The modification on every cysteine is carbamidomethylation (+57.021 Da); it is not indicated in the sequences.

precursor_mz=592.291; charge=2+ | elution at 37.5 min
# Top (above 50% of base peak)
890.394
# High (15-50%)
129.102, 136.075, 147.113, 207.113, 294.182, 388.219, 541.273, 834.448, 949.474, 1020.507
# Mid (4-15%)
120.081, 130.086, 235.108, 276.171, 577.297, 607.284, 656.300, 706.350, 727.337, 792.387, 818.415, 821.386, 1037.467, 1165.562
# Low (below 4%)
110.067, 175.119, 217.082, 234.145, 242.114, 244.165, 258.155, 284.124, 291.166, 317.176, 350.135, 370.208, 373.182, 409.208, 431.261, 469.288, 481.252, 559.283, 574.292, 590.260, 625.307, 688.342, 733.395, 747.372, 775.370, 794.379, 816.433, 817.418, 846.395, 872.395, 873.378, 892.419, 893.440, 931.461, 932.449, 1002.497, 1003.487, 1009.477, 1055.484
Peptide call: YADTRPADFK
Assignment confidence: firm
Modified residues: none; Bonds covered: 8 of 9; Precursor neutral mass: 1182.567 Da; Residues the ladder does not order: P6-A7
Interpreted peaks: [(890.39, "b8"), (294.18, "y2"), (834.45, "y7"), (136.08, "Y immonium"), (1020.51, "y9"), (949.47, "y8"), (147.11, "y1"), (129.10, "y1-H2O"), (207.11, "a2"), (130.09, "y1-NH3"), (607.28, "b5"), (120.08, "F immonium"), (1037.47, "b9"), (577.30, "y5"), (235.11, "b2"), (276.17, "y2-H2O"), (932.45, "y8-NH3"), (931.46, "y8-H2O"), (284.12, "int. PAD"), (1002.50, "y9-H2O"), (873.38, "b8-NH3"), (1009.48, "a9"), (350.14, "b3"), (817.42, "y7-NH3"), (1003.49, "y9-NH3"), (816.43, "y7-H2O"), (258.16, "int. TR"), (775.37, "b7"), (559.28, "y5-H2O"), (217.08, "int. DT"), (590.26, "b5-NH3"), (872.40, "b8-H2O"), (373.18, "int. DTR"), (733.40, "y6"), (409.21, "y3")]

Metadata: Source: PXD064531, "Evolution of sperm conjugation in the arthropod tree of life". Experimental condition: organism: Cuerna striata; material: spermatostyles (pooled from several males); extract: SDS-PAGE gel slice, in-gel tryptic digest; fraction: gel slice 3. Proteins were cut into peptides with trypsin. The measurements were made on Orbitrap Fusion Lumos.